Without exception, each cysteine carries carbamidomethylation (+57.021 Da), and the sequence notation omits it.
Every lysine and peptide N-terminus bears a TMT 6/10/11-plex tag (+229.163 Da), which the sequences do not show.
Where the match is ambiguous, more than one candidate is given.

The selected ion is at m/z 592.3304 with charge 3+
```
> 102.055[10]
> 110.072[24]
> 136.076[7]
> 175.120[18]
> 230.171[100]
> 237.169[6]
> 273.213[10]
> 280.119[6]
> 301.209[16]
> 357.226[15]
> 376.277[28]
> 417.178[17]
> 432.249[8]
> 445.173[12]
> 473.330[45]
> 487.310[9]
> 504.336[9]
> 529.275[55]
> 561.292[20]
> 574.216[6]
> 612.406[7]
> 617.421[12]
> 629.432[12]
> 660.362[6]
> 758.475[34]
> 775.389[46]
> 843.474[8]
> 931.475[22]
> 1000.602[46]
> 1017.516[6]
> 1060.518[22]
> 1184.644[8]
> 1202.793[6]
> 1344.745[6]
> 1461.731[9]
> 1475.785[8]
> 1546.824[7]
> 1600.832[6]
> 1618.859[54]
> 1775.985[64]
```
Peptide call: AMEVDIEERPK, near certain, 99%
Modified residues: only the fixed ones | Calculated monoisotopic mass: 1773.9701 Da | Backbone bonds with an ion: 9 of 10 | Source protein: Nucleolar protein 16 (NOP16, Q9Y3C1) | Position in protein: 75-85
Explained peaks: immonium E = 102.055; cleaved tag = 230.171; y2^2 = 237.169; a1 = 273.213; b1 = 301.209; y1 = 376.277; b2 = 432.249; y2 = 473.330; b3 = 561.292; y3-NH3 = 612.406; y3 = 629.432; b4 = 660.362; y4 = 758.475; b5 = 775.389; y6 = 1000.602; b7 = 1017.516

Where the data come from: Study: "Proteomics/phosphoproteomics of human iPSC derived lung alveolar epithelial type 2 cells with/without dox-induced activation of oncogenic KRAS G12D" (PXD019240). Species sampled: Homo sapiens. The enzyme used for digestion was trypsin. Instrument: Q Exactive HF-X. Where isotope peaks gave a fragment's charge, it was converted to its singly charged m/z.